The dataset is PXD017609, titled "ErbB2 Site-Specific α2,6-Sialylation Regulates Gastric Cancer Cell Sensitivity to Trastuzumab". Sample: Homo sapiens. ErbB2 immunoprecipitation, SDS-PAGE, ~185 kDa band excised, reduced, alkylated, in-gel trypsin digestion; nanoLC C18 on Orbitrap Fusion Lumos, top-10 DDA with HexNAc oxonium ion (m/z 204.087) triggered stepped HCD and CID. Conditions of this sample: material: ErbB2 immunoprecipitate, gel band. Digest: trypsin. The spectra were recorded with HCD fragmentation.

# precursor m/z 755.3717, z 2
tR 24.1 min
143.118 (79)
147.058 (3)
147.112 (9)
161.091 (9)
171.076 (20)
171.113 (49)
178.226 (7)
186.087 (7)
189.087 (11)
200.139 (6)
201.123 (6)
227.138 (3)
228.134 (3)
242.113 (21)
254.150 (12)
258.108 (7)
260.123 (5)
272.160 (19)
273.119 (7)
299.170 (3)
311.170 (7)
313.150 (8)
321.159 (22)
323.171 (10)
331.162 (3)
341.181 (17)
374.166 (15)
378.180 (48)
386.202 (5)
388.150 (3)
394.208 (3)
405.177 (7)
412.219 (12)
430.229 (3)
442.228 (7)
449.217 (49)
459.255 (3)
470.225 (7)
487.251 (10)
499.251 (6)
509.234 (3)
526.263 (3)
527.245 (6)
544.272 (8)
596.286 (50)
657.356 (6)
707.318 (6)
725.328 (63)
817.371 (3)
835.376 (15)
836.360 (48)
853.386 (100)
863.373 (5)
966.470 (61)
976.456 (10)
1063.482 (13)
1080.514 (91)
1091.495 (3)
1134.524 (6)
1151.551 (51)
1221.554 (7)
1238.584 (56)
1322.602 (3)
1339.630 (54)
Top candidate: AVTSANIQEFAGC[Propionamide]K (probable, 90%)
Chemical formula: C64H104N18O22S | Theoretical neutral mass: 1508.7293 Da | Precursor mass error: -0.3 ppm | Backbone bonds with an ion: 12 of 13 | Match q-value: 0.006 | Species: Homo sapiens | Neutral mass: 1508.729 Da
Explained peaks:
* 147.112 = y1+
* 321.159 = y2+
* 378.180 = y3+
* 449.217 = y4+
* 596.286 = y5+
* 725.328 = y6+
* 853.386 = y7+
* 966.470 = y8+
* 1080.514 = y9+
* 1151.551 = y10+
* 1238.584 = y11+
* 1339.630 = y12+
* 171.113 = b2+
* 272.160 = b3+
* 430.229 = b5+
* 544.272 = b6+
* 657.356 = b7+
* 707.318 = y6-H2O+
* 835.376 = y7-H2O+
* 836.360 = y7-NH3+
* 1063.482 = y9-NH3+
* 1134.524 = y10-NH3+
* 1221.554 = y11-NH3+
* 1322.602 = y12-NH3+
* 254.150 = b3-H2O+
* 341.181 = b4-H2O+
* 412.219 = b5-H2O+
* 526.263 = b6-H2O+
* 527.245 = b6-NH3+
* 143.118 = a2+
* 161.091 = int. TS-CO
* 171.076 = int. TS-H2O
* 186.087 = int. AN
* 189.087 = int. TS
* 200.139 = int. NI-CO
* 201.123 = int. VT
* 228.134 = int. NI
* 242.113 = int. TSA-H2O
* 258.108 = int. QE
* 260.123 = int. TSA
* 273.119 = int. SAN
* 299.170 = int. ANI
* 374.166 = int. TSAN
* 386.202 = int. SANI
* 405.177 = int. QEF